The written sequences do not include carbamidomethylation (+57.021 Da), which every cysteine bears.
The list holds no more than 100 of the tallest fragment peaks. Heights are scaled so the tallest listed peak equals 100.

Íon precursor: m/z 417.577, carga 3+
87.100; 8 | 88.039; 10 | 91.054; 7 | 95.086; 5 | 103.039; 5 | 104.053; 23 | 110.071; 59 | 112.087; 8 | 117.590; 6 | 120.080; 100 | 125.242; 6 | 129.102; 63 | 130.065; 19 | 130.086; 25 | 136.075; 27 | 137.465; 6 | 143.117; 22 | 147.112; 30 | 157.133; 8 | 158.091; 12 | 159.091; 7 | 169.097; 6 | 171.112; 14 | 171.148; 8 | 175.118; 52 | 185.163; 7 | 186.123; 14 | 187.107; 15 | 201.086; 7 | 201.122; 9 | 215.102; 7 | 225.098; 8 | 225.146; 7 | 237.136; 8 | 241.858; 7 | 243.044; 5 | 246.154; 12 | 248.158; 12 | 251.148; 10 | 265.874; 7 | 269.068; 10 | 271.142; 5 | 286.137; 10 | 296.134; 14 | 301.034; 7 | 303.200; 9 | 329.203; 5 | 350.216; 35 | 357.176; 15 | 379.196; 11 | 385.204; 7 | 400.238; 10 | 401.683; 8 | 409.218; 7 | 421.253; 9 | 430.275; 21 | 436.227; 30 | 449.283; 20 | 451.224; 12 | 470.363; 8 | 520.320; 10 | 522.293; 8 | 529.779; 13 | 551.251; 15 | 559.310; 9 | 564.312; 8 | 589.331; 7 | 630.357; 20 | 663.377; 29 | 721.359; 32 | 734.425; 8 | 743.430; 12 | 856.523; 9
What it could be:
  VASHLLAEALAR (confidence 0.99)
Elemental formula: C55H95N17O16
Calculated monoisotopic mass: 1249.7143 Da
Bond coverage: 8 of 11
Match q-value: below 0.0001
Source protein: Uncharacterized protein (NITMOv2_3206, A0A0K2GF68)
Residues: 30-41
Peaks accounted for: [(110.07, "imm(H)"), (112.09, "imm(R-NH3)"), (143.12, "a2"), (158.09, "y1-NH3"), (171.11, "b2"), (175.12, "y1"), (246.15, "y2"), (296.13, "int(ASH)"), (385.20, "int(LAEA)"), (409.22, "int(ASHL)"), (430.28, "y4"), (559.31, "y5"), (630.36, "y6"), (743.43, "y7"), (856.52, "y8")]

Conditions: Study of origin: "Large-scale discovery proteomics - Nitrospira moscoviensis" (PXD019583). Sample from Nitrospira moscoviensis. Sample details: run type: fraction series; strain: M-1; genome: NZ_CP011801.1; material: cells; medium: NOB mineral salts medium with nitrite; setting: membrane bioreactor, steady state; extract: soluble protein fraction, high pH reversed-phase fractionated; fraction: high pH fraction 6. Proteins were proteolysed with trypsin. Spectrometer: Q Exactive.